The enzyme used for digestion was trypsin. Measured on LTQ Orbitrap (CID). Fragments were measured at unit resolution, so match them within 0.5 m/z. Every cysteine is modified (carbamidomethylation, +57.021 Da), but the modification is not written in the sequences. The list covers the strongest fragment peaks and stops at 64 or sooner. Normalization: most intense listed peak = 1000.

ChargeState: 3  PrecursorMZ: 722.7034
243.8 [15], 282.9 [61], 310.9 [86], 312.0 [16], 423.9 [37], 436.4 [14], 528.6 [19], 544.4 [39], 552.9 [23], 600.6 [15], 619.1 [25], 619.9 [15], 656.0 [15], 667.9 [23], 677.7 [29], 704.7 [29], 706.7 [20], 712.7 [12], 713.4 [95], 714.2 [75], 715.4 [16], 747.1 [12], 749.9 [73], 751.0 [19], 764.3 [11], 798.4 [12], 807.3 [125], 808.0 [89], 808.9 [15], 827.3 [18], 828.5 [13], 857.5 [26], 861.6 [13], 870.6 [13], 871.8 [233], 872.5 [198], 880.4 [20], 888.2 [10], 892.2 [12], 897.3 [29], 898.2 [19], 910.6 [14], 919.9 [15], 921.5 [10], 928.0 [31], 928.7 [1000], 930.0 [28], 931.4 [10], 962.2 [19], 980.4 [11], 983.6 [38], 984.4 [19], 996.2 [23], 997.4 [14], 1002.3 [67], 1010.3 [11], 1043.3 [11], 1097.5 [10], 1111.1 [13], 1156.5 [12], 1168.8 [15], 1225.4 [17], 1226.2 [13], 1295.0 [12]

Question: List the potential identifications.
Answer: YFLEDGSWIAIRPSGTEPK
ID confidence: almost certain

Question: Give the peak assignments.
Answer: 282.9 = a2+, 310.9 = b2+, 423.9 = b3+, 552.9 = b4+, 619.1 = y17+++, 667.9 = b5+, 677.7 = y12++, 749.9 = y14++, 807.3 = y15++, 871.8 = y16++, 897.3 = b16++, 928.7 = y17++

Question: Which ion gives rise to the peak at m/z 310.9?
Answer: Ion: b2+. m/z: 310.9. Corresponds to the first 2 residues (YF), charge 1+.